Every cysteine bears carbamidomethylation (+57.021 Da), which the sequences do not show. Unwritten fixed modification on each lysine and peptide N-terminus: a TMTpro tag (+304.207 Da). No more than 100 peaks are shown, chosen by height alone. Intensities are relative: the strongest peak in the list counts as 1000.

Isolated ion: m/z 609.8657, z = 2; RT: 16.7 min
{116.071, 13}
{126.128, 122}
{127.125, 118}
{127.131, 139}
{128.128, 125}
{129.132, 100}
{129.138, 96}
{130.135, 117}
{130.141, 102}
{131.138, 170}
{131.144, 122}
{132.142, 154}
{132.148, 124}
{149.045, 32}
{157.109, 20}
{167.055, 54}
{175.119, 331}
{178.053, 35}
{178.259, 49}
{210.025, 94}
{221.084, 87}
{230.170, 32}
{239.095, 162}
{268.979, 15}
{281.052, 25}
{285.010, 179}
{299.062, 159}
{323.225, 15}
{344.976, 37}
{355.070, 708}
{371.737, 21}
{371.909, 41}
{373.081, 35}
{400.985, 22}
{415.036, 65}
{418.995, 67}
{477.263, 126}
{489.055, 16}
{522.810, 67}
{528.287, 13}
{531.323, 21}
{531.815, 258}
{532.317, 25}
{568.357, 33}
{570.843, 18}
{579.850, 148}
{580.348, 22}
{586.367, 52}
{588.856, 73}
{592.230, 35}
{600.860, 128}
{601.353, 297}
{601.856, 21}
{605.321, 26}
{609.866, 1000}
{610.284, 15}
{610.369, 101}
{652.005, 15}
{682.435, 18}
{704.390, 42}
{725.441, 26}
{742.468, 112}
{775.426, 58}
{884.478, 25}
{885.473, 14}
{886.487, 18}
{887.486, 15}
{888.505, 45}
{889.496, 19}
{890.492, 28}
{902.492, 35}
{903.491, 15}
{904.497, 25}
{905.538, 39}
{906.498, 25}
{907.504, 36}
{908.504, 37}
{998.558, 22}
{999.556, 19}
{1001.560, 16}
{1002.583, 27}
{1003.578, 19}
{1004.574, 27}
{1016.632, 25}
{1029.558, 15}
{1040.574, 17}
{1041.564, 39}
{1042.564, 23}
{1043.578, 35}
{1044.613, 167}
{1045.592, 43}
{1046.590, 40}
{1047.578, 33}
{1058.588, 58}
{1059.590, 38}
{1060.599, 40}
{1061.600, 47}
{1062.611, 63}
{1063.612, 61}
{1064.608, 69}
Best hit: GDAGVALRR (almost certain, 99%)
Modifications: only the fixed ones; Theoretical neutral mass: 1217.7165 Da; Intensity explained: 52%; Protein's organism: Mus musculus; Measured neutral mass: 1217.717 Da
Assignments:
- tag reporter, 126.128
- tag reporter, 127.125
- tag reporter, 127.131
- tag reporter, 128.128
- tag reporter, 129.132
- tag reporter, 129.138
- tag reporter, 130.135
- tag reporter, 130.141
- tag reporter, 131.138
- tag reporter, 131.144
- tag reporter, 132.142
- tag reporter, 132.148
- y1-H2O, 157.109
- y1, 175.119
- y7^2, 371.737
- b2, 477.263
- b8^2, 522.810
- precursor-H2O^2, 600.860
- precursor-NH3^2, 601.353
- precursor-NH3^2 isotope, 601.856
- b4, 605.321
- precursor^2, 609.866
- precursor^2 isotope, 610.369
- b5, 704.390
- y7-NH3, 725.441
- y7, 742.468
- b6, 775.426
- b7, 888.505
- b8, 1044.613

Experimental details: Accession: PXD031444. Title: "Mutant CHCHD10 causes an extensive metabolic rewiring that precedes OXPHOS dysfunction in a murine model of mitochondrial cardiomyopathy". Species of origin: Mus musculus. Recorded for this sample: material: heart. The protease used was trypsin. Fragment spectra were generated by HCD and measured on Orbitrap Fusion Lumos.